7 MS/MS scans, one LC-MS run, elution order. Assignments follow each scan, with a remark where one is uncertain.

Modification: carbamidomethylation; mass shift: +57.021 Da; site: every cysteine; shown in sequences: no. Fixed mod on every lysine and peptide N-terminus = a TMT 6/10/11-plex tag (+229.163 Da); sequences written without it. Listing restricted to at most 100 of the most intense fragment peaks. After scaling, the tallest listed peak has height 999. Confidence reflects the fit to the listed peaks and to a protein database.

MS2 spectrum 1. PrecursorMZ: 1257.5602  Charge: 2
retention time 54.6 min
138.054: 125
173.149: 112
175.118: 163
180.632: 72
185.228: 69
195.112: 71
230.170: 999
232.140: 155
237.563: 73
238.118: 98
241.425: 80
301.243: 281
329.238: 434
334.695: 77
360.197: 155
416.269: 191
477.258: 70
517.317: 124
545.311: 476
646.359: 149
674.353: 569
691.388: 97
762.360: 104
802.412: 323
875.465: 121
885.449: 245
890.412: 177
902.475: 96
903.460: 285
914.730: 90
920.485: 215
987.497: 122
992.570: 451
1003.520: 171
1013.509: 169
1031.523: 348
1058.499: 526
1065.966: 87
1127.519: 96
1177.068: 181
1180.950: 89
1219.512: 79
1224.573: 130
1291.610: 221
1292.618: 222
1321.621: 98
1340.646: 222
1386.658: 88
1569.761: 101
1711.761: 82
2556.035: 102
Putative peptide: VSEEQTQPPS(ph)PAGAGM(ox)STAMGR
ID confidence: long shot
Alternative assignments: VSEEQTQPPS(ph)PAGAGMSTAM(ox)GR (long shot); VSEEQTQPPSPAGAGM(ox)S(ph)TAMGR (long shot); VSEEQTQPPSPAGAGM(ox)ST(ph)AMGR (long shot)
Same sequence; the site is what is uncertain.
Organism: Homo sapiens
Marked peaks, taking the likeliest candidate: 175.118 (y1+), 230.170 (cleaved tag), 232.140 (y2+), 301.243 (a1+), 329.238 (b1+), 416.269 (b2+), 517.317 (a3+), 545.311 (b3+), 646.359 (a4+), 674.353 (b4+), 802.412 (b5+), 875.465 (a6+), 885.449 (b6-H2O+), 890.412 (y10-CH4SO+), 903.460 (b6+), 1003.520 (a7+), 1013.509 (b7-H2O+), 1031.523 (b7+), 1058.499 (y12-CH4SO+)

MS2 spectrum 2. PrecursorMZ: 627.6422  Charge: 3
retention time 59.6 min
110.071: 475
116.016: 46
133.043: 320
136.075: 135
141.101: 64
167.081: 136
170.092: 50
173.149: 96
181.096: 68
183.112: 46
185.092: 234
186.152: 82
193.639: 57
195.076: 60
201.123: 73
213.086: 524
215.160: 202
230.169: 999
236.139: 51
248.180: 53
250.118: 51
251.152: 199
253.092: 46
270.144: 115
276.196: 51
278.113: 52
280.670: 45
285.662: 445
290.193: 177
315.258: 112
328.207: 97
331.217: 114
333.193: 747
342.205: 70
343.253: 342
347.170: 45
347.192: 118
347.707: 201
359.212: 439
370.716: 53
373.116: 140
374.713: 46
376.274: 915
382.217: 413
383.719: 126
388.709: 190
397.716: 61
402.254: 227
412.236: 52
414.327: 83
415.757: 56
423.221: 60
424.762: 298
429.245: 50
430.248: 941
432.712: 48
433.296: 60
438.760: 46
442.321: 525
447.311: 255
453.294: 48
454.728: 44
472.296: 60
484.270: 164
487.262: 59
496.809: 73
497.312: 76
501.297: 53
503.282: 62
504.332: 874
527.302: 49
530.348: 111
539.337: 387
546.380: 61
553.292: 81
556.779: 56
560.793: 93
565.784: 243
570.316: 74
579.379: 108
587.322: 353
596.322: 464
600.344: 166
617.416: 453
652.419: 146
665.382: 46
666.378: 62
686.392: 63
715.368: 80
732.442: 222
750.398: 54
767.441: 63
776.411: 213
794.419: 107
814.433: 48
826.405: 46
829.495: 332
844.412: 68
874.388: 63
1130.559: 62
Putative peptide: EAPS(ph)PTCPDLGAK
ID confidence: very likely
Alternative assignments: none in contention
Molecular formula: C72[13C]8H132N17[15N]2O28PS; Organism: Homo sapiens; Residues the ladder does not order: S4-C7
Marked peaks: 133.043 (Imm-C(cam)), 230.169 (cleaved tag), 331.217 (a1+), 359.212 (b1+), 373.116 (int(CPD)), 376.274 (y1+), 402.254 (a2+), 412.236 (b2-H2O+), 430.248 (b2+), 447.311 (y2+), 504.332 (y3+), 527.302 (b3+), 596.322 (b4-H3PO4+), 617.416 (y4+), 732.442 (y5+), 794.419 (b6-H3PO4+), 829.495 (y6+), 874.388 (b6-H2O+)

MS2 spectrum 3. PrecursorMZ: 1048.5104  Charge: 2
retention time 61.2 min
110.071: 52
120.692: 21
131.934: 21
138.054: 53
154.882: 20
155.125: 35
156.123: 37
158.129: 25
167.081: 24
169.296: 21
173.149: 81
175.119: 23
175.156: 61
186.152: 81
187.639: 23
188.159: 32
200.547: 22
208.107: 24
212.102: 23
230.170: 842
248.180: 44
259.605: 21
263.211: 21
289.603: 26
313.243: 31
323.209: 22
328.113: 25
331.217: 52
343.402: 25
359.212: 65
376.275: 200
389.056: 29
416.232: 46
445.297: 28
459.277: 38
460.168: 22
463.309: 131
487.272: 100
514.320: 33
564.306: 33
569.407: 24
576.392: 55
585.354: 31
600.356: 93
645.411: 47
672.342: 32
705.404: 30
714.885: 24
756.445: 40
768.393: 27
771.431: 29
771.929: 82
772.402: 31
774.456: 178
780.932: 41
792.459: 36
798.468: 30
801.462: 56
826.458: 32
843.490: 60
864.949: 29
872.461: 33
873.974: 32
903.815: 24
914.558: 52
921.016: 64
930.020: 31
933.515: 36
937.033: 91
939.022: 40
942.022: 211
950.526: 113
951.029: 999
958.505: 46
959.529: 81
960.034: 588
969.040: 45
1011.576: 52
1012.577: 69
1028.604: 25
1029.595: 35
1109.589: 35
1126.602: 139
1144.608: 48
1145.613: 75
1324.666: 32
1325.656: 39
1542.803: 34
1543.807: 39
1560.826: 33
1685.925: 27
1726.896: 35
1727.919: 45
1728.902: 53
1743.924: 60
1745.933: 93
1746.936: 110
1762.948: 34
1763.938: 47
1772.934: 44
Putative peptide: EGALSRVS(ph)DES(ph)LSK
ID confidence: near certain
Alternative assignments: none in contention
Molecular formula: C76[13C]8H146N20[15N]2O35P2; Organism: Homo sapiens; Residues the ladder does not order: S5-R6, V7-S11
Marked peaks: 230.170 (cleaved tag), 331.217 (a1+), 359.212 (b1+), 376.275 (y1+), 416.232 (b2+), 445.297 (y2-H2O+), 459.277 (a3+), 463.309 (y2+), 487.272 (b3+), 576.392 (y3+), 600.356 (b4+), 645.411 (y4-H3PO4+), 774.456 (y5-H3PO4+), 826.458 (b6-NH3+), 843.490 (b6+), 1011.576 (b8-H3PO4+), 1126.602 (b9-H3PO4+)

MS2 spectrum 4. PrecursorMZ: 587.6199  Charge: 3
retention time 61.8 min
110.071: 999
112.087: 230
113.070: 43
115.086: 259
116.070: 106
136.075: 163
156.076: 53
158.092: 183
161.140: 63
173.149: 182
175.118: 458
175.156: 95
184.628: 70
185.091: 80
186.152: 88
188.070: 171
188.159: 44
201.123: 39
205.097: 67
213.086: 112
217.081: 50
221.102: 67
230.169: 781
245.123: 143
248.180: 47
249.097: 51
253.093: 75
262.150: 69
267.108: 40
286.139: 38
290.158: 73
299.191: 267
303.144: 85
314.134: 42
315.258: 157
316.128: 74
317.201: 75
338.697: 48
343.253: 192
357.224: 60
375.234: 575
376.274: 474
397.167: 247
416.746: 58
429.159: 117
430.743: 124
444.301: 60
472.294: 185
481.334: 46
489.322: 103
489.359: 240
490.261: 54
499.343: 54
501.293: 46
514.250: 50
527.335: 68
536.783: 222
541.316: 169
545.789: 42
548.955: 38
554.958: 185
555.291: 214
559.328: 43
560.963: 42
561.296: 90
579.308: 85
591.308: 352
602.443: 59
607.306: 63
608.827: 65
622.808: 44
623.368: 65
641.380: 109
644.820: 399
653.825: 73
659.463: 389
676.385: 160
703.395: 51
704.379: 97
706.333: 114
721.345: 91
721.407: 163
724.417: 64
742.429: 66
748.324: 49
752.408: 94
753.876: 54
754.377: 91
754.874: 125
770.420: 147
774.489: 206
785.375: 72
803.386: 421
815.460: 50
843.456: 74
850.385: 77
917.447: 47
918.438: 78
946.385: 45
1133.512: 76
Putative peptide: LES(ph)YRPDTDLSR
ID confidence: near certain
Alternative assignments: none in contention
Molecular formula: C69[13C]4H119N19[15N]O28P; Organism: Homo sapiens; Residues the ladder does not order: S3-R5
Marked peaks: 112.087 (Imm-R-NH3), 136.075 (Imm-Y), 158.092 (y1-NH3+), 175.118 (y1+), 230.169 (cleaved tag), 245.123 (y2-NH3+), 262.150 (y2+), 314.134 (int(PDT)), 315.258 (a1+), 343.253 (b1+), 357.224 (y3-H2O+), 375.234 (y3+), 429.159 (int(PDTD)), 430.743 (b5-H3PO4++), 444.301 (a2+), 472.294 (b2+), 490.261 (y4+), 536.783 (b7-H3PO4++), 541.316 (b3-H3PO4+), 554.958 (precursor-H3PO4+++), 555.291 (precursor-H3PO4+++ isotope), 591.308 (y5+), 644.820 (b9-H3PO4++), 704.379 (b4-H3PO4+), 706.333 (y6+), 785.375 (y7-H2O+), 803.386 (y7+)

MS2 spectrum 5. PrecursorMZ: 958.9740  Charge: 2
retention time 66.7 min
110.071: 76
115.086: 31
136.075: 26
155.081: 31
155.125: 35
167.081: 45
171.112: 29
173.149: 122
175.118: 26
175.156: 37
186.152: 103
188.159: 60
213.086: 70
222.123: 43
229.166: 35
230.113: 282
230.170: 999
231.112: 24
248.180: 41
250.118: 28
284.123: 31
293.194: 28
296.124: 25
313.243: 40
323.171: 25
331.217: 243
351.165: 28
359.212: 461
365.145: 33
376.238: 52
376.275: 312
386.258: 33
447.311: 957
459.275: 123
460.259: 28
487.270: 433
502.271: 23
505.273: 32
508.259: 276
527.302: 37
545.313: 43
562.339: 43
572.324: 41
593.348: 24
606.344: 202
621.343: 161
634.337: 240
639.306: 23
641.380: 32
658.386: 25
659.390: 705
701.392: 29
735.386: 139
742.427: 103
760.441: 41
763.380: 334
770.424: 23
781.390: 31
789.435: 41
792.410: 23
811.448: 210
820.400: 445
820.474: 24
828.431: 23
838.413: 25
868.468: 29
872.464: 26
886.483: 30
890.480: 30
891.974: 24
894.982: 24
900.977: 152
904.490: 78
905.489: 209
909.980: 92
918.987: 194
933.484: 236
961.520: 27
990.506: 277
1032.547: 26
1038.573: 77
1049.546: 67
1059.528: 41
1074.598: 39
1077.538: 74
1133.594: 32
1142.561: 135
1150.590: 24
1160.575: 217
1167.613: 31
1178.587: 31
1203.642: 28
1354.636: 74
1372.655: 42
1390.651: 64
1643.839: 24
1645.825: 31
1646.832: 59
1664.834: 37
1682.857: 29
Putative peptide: EQFEGLGST(ph)PDAK
ID confidence: very likely
Alternative assignments: EQFEGLGS(ph)TPDAK (long shot)
Same sequence; the site is what is uncertain.
Molecular formula: C75[13C]8H132N17[15N]2O30P; Organism: Homo sapiens; Residues the ladder does not order: none
Marked peaks, taking the likeliest candidate: 171.112 (int(GL)), 213.086 (int(PD)), 230.170 (cleaved tag), 284.123 (int(PDA)), 331.217 (a1+), 359.212 (b1+), 376.275 (y1+), 447.311 (y2+), 459.275 (a2+), 487.270 (b2+), 545.313 (y3-NH3+), 562.339 (y3+), 606.344 (a3+), 634.337 (b3+), 641.380 (y4-H2O+), 659.390 (y4+), 735.386 (a4+), 742.427 (y5-H3PO4+), 763.380 (b4+), 792.410 (a5+), 820.400 (b5+), 886.483 (y7-H3PO4+), 905.489 (a6+), 909.980 (precursor-H3PO4++), 933.484 (b6+), 990.506 (b7+), 1049.546 (a8+), 1059.528 (b8-H2O+), 1077.538 (b8+), 1160.575 (b9-H3PO4+), 1372.655 (b11-H3PO4+)

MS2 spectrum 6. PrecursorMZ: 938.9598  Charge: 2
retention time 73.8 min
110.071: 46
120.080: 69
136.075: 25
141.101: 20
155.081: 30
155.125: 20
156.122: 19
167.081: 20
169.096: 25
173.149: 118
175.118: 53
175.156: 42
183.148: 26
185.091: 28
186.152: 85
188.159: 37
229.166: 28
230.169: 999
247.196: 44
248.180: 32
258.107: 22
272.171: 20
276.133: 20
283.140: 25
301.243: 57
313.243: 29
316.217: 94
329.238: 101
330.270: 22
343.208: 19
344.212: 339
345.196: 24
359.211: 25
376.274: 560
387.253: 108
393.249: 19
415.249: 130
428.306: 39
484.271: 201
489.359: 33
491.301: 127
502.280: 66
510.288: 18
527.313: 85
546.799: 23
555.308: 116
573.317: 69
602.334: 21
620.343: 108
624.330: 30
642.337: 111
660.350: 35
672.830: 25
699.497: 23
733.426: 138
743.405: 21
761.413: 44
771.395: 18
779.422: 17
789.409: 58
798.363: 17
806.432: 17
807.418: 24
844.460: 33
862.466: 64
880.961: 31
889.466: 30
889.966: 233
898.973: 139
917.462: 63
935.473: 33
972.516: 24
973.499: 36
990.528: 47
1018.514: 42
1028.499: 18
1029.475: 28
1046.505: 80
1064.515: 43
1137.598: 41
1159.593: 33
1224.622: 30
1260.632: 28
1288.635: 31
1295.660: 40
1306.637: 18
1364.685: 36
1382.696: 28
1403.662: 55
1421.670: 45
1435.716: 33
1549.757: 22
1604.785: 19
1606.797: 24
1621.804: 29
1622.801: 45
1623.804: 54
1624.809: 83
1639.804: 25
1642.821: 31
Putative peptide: NASAS(ph)FQELEDK
ID confidence: likely
Alternative assignments: NAS(ph)ASFQELEDK (long shot)
Same sequence; the site is what is uncertain.
Organism: Homo sapiens
Marked peaks, taking the likeliest candidate: 120.080 (Imm-F), 230.169 (cleaved tag), 258.107 (int(QE)), 276.133 (int(FQ)), 316.217 (a1+), 344.212 (b1+), 376.274 (y1+), 387.253 (a2+), 415.249 (b2+), 484.271 (b3-H2O+), 491.301 (y2+), 502.280 (b3+), 555.308 (b4-H2O+), 573.317 (b4+), 602.334 (y3-H2O+), 620.343 (y3+), 642.337 (b5-H3PO4+), 733.426 (y4+), 789.409 (b6-H3PO4+), 844.460 (y5-H2O+), 862.466 (y5+), 889.966 (precursor-H3PO4++), 917.462 (b7-H3PO4+), 972.516 (y6-H2O+), 973.499 (y6-NH3+), 990.528 (y6+), 1046.505 (b8-H3PO4+), 1137.598 (y7+), 1159.593 (b9-H3PO4+), 1288.635 (b10-H3PO4+), 1364.685 (y10-H3PO4+), 1403.662 (b11-H3PO4+), 1435.716 (y11-H3PO4+)

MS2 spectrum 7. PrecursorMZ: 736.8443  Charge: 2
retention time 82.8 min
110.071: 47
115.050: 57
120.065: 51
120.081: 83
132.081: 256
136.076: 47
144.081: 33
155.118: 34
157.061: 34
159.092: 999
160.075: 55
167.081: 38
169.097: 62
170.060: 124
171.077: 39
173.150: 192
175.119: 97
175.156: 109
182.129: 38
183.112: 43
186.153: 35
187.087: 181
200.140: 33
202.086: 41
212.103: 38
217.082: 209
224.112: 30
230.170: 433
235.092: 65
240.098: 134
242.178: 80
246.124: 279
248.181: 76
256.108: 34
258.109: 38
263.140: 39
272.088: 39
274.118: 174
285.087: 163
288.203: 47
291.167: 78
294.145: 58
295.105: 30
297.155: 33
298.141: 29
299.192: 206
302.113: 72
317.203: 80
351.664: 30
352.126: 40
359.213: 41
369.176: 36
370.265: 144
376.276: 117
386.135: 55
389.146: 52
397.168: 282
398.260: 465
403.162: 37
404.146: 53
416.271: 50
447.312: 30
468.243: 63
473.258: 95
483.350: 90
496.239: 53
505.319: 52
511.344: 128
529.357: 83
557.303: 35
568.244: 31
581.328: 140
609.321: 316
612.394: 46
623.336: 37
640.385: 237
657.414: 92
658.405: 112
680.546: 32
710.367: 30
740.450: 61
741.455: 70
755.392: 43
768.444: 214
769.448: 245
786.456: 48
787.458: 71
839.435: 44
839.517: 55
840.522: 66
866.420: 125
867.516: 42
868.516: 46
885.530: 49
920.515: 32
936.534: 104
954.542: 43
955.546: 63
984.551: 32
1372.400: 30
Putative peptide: S(ph)VIEQVSWDT
ID confidence: near certain
Alternative assignments: none in contention
Molecular formula: C59[13C]4H99N13[15N]O24P; Organism: Homo sapiens; Residues the ladder does not order: E4-Q5, V6-W8
Marked peaks: 120.065 (y1+), 159.092 (Imm-W), 217.082 (y2-H2O+), 230.170 (cleaved tag), 235.092 (y2+), 369.176 (a1+), 389.146 (int(SWD)), 397.168 (b1+), 398.260 (b2-H3PO4+), 403.162 (y3-H2O+), 468.243 (a2+), 496.239 (b2+), 511.344 (b3-H3PO4+), 581.328 (a3+), 609.321 (b3+), 640.385 (b4-H3PO4+), 768.444 (b5-H3PO4+), 866.420 (b5+), 867.516 (b6-H3PO4+), 868.516 (b6-H3PO4+ isotope), 954.542 (b7-H3PO4+)

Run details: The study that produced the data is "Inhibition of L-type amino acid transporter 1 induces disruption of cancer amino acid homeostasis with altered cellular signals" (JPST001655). Species sampled: Homo sapiens. Recorded for this sample: material: biliary tract cancer cells; strain: KKU-100; time: 15 min; extract: Fe(III)-IMAC phosphopeptide enrichment. Protein cleavage by trypsin. For these measurements the instrument was Q Exactive.